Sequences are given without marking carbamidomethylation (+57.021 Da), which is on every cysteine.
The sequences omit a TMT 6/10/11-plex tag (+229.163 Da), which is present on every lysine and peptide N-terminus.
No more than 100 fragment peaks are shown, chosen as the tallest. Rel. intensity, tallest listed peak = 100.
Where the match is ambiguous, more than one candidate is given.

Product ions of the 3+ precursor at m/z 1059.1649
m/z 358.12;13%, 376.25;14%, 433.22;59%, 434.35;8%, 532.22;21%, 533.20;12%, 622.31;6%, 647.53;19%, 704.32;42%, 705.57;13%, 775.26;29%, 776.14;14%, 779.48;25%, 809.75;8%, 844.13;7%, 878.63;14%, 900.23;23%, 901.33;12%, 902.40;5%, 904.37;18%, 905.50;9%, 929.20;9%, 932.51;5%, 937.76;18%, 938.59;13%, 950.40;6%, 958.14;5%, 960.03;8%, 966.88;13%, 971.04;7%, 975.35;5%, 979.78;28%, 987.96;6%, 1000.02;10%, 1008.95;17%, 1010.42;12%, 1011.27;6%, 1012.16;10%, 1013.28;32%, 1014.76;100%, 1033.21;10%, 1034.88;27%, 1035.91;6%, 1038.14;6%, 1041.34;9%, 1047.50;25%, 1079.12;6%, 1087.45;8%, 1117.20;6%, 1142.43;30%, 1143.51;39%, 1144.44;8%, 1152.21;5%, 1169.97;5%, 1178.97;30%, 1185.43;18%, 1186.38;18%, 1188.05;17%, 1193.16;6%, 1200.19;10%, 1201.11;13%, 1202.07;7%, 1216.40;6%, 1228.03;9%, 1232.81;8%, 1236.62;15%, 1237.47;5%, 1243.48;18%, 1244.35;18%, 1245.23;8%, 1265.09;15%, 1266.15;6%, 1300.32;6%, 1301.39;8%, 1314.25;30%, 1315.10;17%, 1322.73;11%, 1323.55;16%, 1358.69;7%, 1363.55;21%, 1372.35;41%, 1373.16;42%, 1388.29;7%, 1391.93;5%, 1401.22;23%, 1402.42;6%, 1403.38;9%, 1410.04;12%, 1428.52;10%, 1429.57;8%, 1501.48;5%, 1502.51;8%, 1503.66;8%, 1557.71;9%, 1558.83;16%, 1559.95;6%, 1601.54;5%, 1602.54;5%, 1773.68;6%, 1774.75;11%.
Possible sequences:
  QPANM[Oxidation]ILETGQESETTS[Phospho]EEAGDVGK: 40%
  QPANM[Oxidation]ILETGQES[Phospho]ETTSEEAGDVGK: 25%
  QPANM[Oxidation]ILETGQESETT[Phospho]SEEAGDVGK: 20%
  QPANM[Oxidation]ILETGQESET[Phospho]TSEEAGDVGK: 10%
The peaks do not settle the modification site.
Taxon: Mus musculus
Measured neutral mass: 3174.473 Da
Interpreted peaks for the leading candidate:
* 376.25 = y1+
* 433.22 = y2+
* 532.22 = y3+
* 704.32 = y5+
* 775.26 = y6+
* 904.37 = y7+
* 1200.19 = y9+
* 1301.39 = y10+
* 809.75 = y13++
* 966.88 = y16++
* 1410.04 = y24++
* 900.23 = b6+
* 1013.28 = b7+
* 1142.43 = b8+
* 1243.48 = b9+
* 1428.52 = b11+
* 1557.71 = b12+
* 779.48 = b12++
* 1773.68 = b14+
* 937.76 = b15++
* 1201.11 = b19++
* 1236.62 = b20++
* 1265.09 = b21++
* 1372.35 = b23++
* 1601.54 = y13-NH3+
* 1087.45 = b18-H3PO4++
* 1152.21 = b19-H3PO4++
* 358.12 = b1+ or y1-H2O+
* 1033.21 = y8+ or y18-H3PO4++
* 434.35 = y2+ isotope
* 776.14 = y6+ isotope
* 901.33 = b6+ isotope
* 905.50 = y7+ isotope
* 1429.57 = b11+ isotope
* 1602.54 = y13-NH3+ isotope

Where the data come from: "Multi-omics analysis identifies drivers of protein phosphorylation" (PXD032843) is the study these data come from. The sample originates from Mus musculus. Experimental condition: strain: Collaborative Cross strains (mixed in multiplex); material: liver; treatment: fasted 6 hours; extract: Fe-NTA phosphopeptide enrichment; multiplexed samples: male and female mice of 58 Collaborative Cross strains plus pooled reference. The digesting enzyme was trypsin. For these spectra the fragmentation method was CID. The fragment scans are low resolution (about ±0.5 m/z).